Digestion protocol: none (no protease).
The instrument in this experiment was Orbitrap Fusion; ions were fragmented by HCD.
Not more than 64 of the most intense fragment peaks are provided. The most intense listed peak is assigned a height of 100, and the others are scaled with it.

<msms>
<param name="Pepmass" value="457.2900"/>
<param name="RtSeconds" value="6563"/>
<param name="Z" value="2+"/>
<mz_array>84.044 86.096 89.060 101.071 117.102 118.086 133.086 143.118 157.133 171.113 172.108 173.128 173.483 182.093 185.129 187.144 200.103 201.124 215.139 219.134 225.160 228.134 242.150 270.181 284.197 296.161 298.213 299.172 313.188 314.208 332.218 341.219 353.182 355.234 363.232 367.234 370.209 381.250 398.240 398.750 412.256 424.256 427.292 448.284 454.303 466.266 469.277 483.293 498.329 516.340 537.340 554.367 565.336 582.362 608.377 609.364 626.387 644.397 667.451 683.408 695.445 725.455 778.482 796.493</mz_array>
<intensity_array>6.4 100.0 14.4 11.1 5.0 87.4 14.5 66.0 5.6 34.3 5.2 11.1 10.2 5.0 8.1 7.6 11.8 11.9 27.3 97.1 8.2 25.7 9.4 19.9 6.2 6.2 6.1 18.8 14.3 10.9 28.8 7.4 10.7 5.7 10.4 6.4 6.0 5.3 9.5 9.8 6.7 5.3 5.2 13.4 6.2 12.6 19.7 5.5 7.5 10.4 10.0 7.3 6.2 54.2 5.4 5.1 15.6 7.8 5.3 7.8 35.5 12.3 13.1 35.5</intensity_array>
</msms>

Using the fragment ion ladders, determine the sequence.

The precursor is at m/z 457.2900, its charge is 2+, and its neutral mass is 912.565 Da.

The y series goes from the C-terminus, and its starting value is water plus a proton (19.018):
y1 118.086: +99.068 = V
y2 219.134: +101.048 = T
y3 332.218: +113.084 = L/I
y5 516.340: +184.122 = possibly A + L/I
y6 644.397: +128.057 = Q
Intact peptide (MH+) less the final y ion: 269.18 = possibly L/I + R

b ladder from the N-terminus, baseline proton = 1.007:
b2 171.113: +170.106 = possibly A + V, or G + L/I
b3 270.181: +99.068 = V
b4 398.240: +128.059 = Q
b5 469.277: +71.037 = A
b6 582.362: +113.085 = L/I
b7 695.445: +113.083 = L/I
b8 796.493: +101.048 = T
Remainder from the last b ion to MH+ minus water: 99.07 = V

These steps get as far as <gap 170.106>VQALLTV, leaving the gaps open. Any L could be I.

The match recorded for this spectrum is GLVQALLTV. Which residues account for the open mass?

170.106: GL, 170.106 by calculation
The whole peptide comes to 912.564 Da, against 912.565 measured.

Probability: 0.99
Interpreted peaks: y1 +V = 118.086; y2 +T = 219.134; y3 +L = 332.218; y5 +AL = 516.340; y6 +Q = 644.397; b2 +GL = 171.113; b3 +V = 270.181; b4 +Q = 398.240; b5 +A = 469.277; b6 +L = 582.362; b7 +L = 695.445; b8 +T = 796.493; y2-H2O = 201.124; y3-H2O = 314.208; y4-H2O = 427.292; y5-H2O = 498.329; y6-H2O = 626.387; y7-H2O = 725.455; b6-NH3 = 565.336; b8-H2O = 778.482; a2 = 143.118; a6 = 554.367; a7 = 667.451; precursor-H2O++ = 448.284; int(AL-CO) = 157.133; int(QA-CO) = 172.108; int(AL) = 185.129; int(LT-CO) = 187.144; int(QA) = 200.103; int(LT) = 215.139; int(VQ) = 228.134; int(ALL) = 298.213; int(VQA) = 299.172; int(QAL) = 313.188; int(LVQ) = 341.219; int(LVQA) = 412.256; Imm-Q-NH3 = 84.044; Imm-L/I = 86.096; Imm-Q = 101.071